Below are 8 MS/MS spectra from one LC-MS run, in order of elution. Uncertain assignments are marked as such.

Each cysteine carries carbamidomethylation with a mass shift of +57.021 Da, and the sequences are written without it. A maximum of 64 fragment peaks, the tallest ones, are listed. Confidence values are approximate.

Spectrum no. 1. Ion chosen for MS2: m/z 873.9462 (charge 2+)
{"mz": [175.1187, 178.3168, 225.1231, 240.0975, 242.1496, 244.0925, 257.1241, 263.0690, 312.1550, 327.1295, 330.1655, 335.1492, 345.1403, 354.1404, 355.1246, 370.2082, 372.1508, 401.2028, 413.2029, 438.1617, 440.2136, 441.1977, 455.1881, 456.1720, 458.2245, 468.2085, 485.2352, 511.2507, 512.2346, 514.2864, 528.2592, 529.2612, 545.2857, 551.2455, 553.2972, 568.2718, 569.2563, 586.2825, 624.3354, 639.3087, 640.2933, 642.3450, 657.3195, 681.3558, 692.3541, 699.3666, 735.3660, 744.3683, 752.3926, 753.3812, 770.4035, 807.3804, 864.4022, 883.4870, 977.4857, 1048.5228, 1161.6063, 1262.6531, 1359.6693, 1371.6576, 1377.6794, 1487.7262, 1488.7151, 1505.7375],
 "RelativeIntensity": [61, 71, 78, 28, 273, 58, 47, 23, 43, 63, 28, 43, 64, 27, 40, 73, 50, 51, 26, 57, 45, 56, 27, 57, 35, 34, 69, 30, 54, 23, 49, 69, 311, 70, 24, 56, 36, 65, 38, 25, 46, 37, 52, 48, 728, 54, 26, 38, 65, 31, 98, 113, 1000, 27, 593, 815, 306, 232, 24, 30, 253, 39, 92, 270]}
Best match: LQQDTLAIGDFPLCR
Conf.: likely, 70%
Also possible: LQQDTLALGDFPLCR (long shot, 30%)
Observed mass: 1745.878 Da
Fragment ions (best match):
175.12  y1+
225.12  b2-NH3+
242.15  b2+
244.09  QD internal
257.12  QQ internal
312.16  DTL-H2O internal
327.13  QDT-H2O internal
330.17  DTL internal
335.15  y2+
345.14  QDT internal
370.21  b3+
372.15  QQD internal
401.20  DTLA internal
458.22  QDTL internal
468.21  b4-NH3+
485.24  b4+
528.26  y4-NH3+
545.29  y4+
568.27  b5-H2O+
569.26  b5-NH3+
586.28  b5+
681.36  b6-H2O+
692.35  y5+
699.37  b6+
744.37  y13-H2O++
752.39  b7-H2O+
770.40  b7+
807.38  y6+
864.40  y7+
883.49  b8+
977.49  y8+
1048.52  y9+
1161.61  y10+
1262.65  y11+
1359.67  y12-H2O+
1377.68  y12+
1487.73  y13-H2O+
1488.72  y13-NH3+
1505.74  y13+

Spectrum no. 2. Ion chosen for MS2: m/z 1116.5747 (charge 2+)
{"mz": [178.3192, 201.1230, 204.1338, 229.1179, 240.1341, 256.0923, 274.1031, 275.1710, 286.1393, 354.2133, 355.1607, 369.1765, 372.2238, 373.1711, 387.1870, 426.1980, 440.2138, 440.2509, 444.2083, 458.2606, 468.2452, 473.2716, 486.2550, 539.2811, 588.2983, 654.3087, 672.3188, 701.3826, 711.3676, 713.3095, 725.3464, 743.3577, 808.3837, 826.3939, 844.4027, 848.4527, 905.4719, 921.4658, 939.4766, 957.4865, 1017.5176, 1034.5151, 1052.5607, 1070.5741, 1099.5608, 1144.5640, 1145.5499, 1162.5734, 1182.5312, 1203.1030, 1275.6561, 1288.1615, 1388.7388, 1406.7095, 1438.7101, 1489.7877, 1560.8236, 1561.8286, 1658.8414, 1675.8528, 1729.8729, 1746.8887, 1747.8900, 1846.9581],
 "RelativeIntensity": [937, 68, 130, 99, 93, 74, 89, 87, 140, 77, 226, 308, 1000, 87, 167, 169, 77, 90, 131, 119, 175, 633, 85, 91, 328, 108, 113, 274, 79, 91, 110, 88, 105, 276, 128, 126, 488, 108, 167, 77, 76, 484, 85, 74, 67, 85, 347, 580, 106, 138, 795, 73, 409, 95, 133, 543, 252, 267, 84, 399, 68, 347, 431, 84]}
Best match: LDGTVADATLLQEGFLDTPAGK
Conf.: near certain, 99%
Observed mass: 2231.135 Da
Fragment ions:
201.12  a2+
204.13  y2+
229.12  b2+
256.09  DGT-H2O internal
274.10  DGT internal
275.17  y3+
286.14  b3+
354.21  y4-H2O+
369.18  b4-H2O+
372.22  y4+
373.17  DGTV internal
387.19  b4+
458.26  a5+
468.25  b5-H2O+
473.27  y5+
486.26  b5+
539.28  b6-H2O+
588.30  y6+
654.31  b7-H2O+
672.32  b7+
701.38  y7+
725.35  b8-H2O+
743.36  b8+
826.39  b9-H2O+
844.40  b9+
848.45  y8+
905.47  y9+
939.48  b10-H2O+
957.49  b10+
1034.52  y10+
1052.56  b11-H2O+
1070.57  b11+
1144.56  y11-H2O+
1145.55  y11-NH3+
1162.57  y11+
1275.66  y12+
1388.74  y13+
1489.79  y14+
1560.82  y15+
1561.83  y15+ isotope
1675.85  y16+
1729.87  y17-NH3+
1746.89  y17+
1747.89  y17+ isotope

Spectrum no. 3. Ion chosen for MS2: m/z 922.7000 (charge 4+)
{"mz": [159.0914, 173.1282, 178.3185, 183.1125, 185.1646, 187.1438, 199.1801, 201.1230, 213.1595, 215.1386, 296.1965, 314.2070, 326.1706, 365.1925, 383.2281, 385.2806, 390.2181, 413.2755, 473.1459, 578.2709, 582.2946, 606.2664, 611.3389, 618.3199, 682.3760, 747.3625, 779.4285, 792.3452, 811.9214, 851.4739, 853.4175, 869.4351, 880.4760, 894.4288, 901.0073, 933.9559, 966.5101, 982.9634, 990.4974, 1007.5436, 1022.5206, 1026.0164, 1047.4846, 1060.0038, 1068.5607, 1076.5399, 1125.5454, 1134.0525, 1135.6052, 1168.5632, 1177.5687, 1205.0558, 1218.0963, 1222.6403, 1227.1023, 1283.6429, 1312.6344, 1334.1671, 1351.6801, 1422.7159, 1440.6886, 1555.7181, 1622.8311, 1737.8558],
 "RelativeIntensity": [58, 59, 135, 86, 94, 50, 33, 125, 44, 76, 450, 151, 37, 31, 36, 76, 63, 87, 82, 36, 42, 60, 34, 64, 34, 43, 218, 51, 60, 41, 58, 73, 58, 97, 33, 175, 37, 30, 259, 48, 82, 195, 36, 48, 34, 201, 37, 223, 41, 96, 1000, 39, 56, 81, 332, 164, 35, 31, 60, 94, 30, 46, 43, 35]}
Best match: GHGIPVYELNTVSNLEFYVDGADESDEHLNLIK
Conf.: very likely, 90%
Observed mass: 3686.771 Da
Fragment ions:
187.14  y3++
365.19  b4+
582.29  b11-H2O++
853.42  b8+
966.51  b9+
982.96  y17++
1047.48  y18++
1068.56  y9+
1312.63  y11+
1440.69  y13+
1555.72  y14+
Further peaks fit a co-eluting peptide: VTLVSDTALEDSLAESLKFEGEAVSR (3+), giving b2+ 201.12, b3+ 314.21, b4+ 413.28, y6+ 618.32, y7+ 747.36, y8+ 894.43, y9+ 1022.52, y10+ 1135.61, y11+ 1222.64, y12+ 1351.68, y13+ 1422.72, y15+ 1622.83, y16+ 1737.86

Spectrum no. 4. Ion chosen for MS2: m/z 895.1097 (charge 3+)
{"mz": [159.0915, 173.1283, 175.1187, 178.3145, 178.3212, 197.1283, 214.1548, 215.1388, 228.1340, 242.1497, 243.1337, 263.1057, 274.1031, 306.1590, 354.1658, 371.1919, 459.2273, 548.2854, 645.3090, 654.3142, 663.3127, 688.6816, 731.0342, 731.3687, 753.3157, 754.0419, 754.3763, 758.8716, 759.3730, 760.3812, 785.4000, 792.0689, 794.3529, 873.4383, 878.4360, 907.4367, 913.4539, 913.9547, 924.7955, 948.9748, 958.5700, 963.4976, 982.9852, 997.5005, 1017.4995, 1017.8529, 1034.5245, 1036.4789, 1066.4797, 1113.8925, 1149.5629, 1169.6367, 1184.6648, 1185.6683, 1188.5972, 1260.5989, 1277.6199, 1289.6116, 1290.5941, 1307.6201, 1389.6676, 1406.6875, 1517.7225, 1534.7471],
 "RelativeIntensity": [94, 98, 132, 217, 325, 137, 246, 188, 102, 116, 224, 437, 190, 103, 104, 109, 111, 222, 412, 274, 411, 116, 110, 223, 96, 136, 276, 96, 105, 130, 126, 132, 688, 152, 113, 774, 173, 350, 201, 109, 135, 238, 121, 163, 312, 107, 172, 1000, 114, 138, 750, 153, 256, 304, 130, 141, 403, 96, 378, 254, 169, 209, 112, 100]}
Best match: QIEALDHQVSADVQLELMDELMR
Conf.: near certain, 99%
Observed mass: 2682.307 Da
Fragment ions:
175.12  y1+
214.15  a2+
215.14  IE-CO internal
228.13  QV internal
242.15  b2+
243.13  IE internal
274.10  SAD internal
306.16  y2+
354.17  b3-NH3+
371.19  b3+
459.23  b8-H2O++
548.29  y4+
654.31  b12++
663.31  y5+
758.87  b14-H2O++
759.37  b14-H2O++ isotope
794.35  y6+
907.44  y7+
1017.50  b9-NH3+
1034.52  b9+
1036.48  y8+
1149.56  y9+
1260.60  y10-NH3+
1277.62  y10+
1289.61  b12-H2O+
1290.59  b12-NH3+
1307.62  b12+
1389.67  b13-NH3+
1406.69  b13+
1517.72  b14-NH3+
1534.75  b14+

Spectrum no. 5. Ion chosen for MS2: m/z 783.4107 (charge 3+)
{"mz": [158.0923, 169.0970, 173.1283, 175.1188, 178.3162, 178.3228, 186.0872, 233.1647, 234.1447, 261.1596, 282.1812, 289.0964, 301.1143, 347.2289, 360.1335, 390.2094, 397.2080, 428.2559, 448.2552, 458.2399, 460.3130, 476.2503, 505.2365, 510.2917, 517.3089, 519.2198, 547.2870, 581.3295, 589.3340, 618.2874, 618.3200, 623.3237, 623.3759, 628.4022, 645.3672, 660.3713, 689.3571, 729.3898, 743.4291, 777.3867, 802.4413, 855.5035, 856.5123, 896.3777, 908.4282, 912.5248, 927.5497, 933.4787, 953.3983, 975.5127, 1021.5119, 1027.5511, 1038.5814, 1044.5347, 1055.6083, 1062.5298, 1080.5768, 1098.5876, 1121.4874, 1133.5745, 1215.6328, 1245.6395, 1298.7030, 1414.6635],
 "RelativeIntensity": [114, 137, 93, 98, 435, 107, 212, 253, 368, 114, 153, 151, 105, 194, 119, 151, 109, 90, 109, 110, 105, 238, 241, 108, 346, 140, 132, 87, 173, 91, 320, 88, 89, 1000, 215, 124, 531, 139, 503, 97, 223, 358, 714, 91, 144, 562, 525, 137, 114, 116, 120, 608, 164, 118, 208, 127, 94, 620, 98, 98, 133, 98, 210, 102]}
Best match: IFGSAIASLDSACQALDPALISK
Conf.: near certain, 99%
Observed mass: 2347.210 Da
Fragment ions:
169.10  PA internal
233.16  a2+
234.14  y2+
261.16  b2+
282.18  PAL internal
289.10  CQ internal
347.23  y3+
360.13  ACQ internal
397.21  ALDP internal
448.26  a5+
458.24  b5-H2O+
460.31  y4+
476.25  b5+
589.33  b6+
628.40  y6+
660.37  b7+
729.39  b8-H2O+
743.43  y7+
856.51  y8+
927.55  y9+
975.51  b10+
1038.58  y10-NH3+
1044.53  y21++
1055.61  y10+
1133.57  b12+
1215.63  y11+
Further peaks fit a co-eluting peptide: NADFAVDYGVSLADGPLQGLTAR (3+), giving y1+ 175.12, b2+ 186.09, b3+ 301.11, y5+ 517.31, b5+ 519.22, b6+ 618.29, y6+ 645.37, y8+ 855.50, b8+ 896.38, y9+ 912.52, b9+ 953.40, y10+ 1027.55, y11+ 1098.59, y13+ 1298.70

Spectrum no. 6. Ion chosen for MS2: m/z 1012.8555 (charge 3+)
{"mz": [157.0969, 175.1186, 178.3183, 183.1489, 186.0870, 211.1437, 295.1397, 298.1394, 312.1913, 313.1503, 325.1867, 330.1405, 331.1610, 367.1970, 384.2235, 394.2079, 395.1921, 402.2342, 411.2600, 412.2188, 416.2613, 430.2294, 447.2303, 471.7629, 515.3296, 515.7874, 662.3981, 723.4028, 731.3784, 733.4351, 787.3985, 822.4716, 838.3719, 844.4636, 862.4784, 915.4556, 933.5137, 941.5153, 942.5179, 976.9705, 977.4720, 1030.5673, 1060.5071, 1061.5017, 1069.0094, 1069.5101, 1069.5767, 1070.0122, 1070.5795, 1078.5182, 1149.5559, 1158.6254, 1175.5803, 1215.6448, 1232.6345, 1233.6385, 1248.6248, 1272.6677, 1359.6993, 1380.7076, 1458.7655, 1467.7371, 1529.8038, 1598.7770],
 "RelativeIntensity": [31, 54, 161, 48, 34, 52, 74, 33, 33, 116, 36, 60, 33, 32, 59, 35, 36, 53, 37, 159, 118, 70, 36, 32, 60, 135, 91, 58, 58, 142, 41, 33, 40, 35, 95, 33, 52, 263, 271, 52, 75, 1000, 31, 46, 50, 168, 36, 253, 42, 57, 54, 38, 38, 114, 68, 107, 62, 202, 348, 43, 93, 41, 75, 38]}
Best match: GVSSVPTIVFNDQYAVSGGQPAEAFVGAIR
Conf.: near certain, 99%
Observed mass: 3035.545 Da
Fragment ions:
157.10  b2+
175.12  y1+
186.09  GQ internal
298.14  PAE internal
312.19  PTI internal
313.15  b4-H2O+
330.14  SGGQ internal
331.16  b4+
402.23  a5+
411.26  VPTI internal
412.22  b5-H2O+
416.26  y4+
430.23  b5+
515.33  y5+
515.79  y10++
662.40  y6+
723.40  b8-H2O+
733.44  y7+
822.47  b9-H2O+
844.46  y8-H2O+
862.48  y8+
933.51  y9+
1030.57  y10+
1158.63  y11+
1215.64  y12+
1272.67  y13+
1359.70  y14+
1458.77  y15+
1529.80  y16+
Further peaks fit a co-eluting peptide: FAAHSAVVDMQHLNSLTEANPLVMSFYQPLGQVSGQR (4+), giving y4+ 447.23, y7+ 731.38, y9+ 941.52, y10+ 1069.58, y11+ 1232.63

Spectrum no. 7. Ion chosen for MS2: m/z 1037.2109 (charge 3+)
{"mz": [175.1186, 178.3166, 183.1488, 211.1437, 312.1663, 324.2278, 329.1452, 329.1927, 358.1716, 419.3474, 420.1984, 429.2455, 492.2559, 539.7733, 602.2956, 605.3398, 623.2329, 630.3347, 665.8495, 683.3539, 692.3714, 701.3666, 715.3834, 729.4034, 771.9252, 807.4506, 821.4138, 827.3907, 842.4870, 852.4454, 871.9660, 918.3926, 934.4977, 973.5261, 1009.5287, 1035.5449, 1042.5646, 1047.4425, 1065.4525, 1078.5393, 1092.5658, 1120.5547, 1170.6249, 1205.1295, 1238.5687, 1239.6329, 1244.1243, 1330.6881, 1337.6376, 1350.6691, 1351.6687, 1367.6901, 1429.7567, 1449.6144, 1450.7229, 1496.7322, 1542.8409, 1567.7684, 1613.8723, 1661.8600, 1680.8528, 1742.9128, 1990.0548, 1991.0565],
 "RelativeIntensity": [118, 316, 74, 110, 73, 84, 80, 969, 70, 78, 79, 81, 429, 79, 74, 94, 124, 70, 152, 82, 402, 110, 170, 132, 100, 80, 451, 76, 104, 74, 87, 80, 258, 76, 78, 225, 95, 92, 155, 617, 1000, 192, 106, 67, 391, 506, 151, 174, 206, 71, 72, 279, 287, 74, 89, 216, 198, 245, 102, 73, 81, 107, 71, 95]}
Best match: VGSGGVMLPNHAPLVIAEQFGTLESLYPGR
Conf.: near certain, 98%
Observed mass: 3108.611 Da
Fragment ions:
175.12  y1+
183.15  LP-CO internal
211.14  LP internal
312.17  y3-NH3+
329.15  AEQ internal
329.19  y3+
358.17  b5+
420.20  PNHA internal
492.26  y4+
605.34  y5+
630.33  PNHAPL internal
665.85  b14++
683.35  b8-H2O+
692.37  y6+
701.37  b8+
715.38  b15++
771.93  b16++
807.45  b17++
821.41  y7+
871.97  b18++
934.50  y8+
1009.53  b20++
1035.54  y9+
1092.57  y10+
1120.55  b12+
1205.13  y22++
1239.63  y11+
1330.69  b14+
1350.67  y12-NH3+
1351.67  y12-NH3+ isotope
1367.69  y12+
1429.76  b15+
1496.73  y13+
1542.84  b16+
1567.77  y14+
1613.87  b17+
1680.85  y15+
1742.91  b18+
1990.05  y18+
1991.06  y18+ isotope

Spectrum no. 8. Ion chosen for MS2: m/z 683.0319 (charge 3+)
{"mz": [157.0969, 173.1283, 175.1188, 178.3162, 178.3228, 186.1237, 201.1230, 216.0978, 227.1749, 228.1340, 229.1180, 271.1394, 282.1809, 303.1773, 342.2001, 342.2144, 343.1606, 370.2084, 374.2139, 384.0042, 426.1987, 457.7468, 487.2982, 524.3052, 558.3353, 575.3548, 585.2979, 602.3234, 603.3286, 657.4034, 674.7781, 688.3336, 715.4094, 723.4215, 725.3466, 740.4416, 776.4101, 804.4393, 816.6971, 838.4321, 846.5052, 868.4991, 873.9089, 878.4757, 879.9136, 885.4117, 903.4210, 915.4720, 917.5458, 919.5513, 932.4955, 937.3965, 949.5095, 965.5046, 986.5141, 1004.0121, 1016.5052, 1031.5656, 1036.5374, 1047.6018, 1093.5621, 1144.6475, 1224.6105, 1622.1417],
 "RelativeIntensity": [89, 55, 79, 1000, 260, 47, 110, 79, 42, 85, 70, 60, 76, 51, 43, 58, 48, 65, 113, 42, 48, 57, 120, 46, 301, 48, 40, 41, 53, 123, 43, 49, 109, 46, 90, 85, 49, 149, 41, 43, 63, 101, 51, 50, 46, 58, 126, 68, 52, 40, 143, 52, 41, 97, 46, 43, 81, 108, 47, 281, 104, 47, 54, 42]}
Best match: VGADTMLSQIVQM(+15.99)VALAQR
Conf.: very likely, 90%
Observed mass: 2046.074 Da
Fragment ions:
157.10  b2+
175.12  y1+
228.13  b3+
303.18  y2+
343.16  b4+
374.21  y3+
426.20  b5-H2O+
487.30  y4+
558.34  y5+
657.40  y6+
688.33  b7+
740.44  y7-CH4SO+
804.44  y7+
868.50  y8-CH4SO+
885.41  b9-H2O+
903.42  b9+
915.47  y8-NH3+
932.50  y8+
965.50  y18-H2O++
1016.51  b10+
1031.57  y9+
1144.65  y10+

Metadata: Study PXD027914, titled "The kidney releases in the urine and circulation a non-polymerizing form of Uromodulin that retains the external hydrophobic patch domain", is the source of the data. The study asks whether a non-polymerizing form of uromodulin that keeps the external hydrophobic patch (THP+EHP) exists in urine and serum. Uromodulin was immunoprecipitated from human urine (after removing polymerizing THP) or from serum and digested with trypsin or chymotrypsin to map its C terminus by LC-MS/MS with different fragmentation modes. Conditions of this sample: organism: Homo sapiens; method: Orbitrap Fusion Lumos, trypsin digest, EThcD. Digestion: trypsin. The technique used to fragment the peptides was HCD.